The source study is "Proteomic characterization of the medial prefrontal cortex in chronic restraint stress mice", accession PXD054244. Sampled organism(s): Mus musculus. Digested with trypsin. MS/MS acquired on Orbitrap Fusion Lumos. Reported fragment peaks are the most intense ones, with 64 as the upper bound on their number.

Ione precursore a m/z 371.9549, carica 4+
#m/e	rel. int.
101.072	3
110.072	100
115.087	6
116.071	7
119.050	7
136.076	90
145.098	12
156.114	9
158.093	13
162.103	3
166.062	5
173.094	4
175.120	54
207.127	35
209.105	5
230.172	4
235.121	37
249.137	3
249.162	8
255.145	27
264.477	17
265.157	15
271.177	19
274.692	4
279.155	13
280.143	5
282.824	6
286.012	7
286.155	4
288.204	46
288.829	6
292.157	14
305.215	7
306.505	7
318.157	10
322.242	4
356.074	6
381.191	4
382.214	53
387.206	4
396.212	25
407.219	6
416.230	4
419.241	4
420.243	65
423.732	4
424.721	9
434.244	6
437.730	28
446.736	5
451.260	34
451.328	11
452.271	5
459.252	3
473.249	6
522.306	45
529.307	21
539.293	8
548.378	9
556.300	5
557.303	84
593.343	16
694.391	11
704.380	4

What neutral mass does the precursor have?
Evaluating 4 × (m/z − 1.00728) gives 1483.790 Da.

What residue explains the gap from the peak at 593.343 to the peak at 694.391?
Observed 101.048, residue mass 101.048, matched to threonine (T).

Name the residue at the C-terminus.
R, that is, arginine.

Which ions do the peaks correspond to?
175.120	y1 +R
288.204	y2 +L
522.306	y4 +AY
593.343	y5 +A
694.391	y6 +T
416.230	y7++ +H
420.243	b1 +(+304.21)-D
557.303	b2 +H
279.155	b2++
396.212	b4++ +PH
264.477	b4+++
446.736	b5++ +T
158.093	y1-NH3
271.177	y2-NH3
434.244	y3-NH3
407.219	y7-H2O++
539.293	b2-H2O
387.206	b4-H2O++
437.730	b5-H2O++
473.249	b6-H2O++
529.307	a2
145.098	int. TA-CO
173.094	int. TA
207.127	int. HP-CO
235.121	int. HP
381.191	int. HTAA
110.072	imm H
136.076	imm Y
305.215	cleaved tag

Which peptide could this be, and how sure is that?
(+304.21)-DHPHTAAYLR
Est. probability: 99%

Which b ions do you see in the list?
b1, b2, b4 and b5.

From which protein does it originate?
Putative peptidyl-tRNA hydrolase PTRHD1 (Ptrhd1, D3Z4S3), residues 64 to 73.

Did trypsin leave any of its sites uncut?
The peptide contains none.

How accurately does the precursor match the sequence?
The deviation from the calculated m/z of 371.9537 is +3.3 ppm.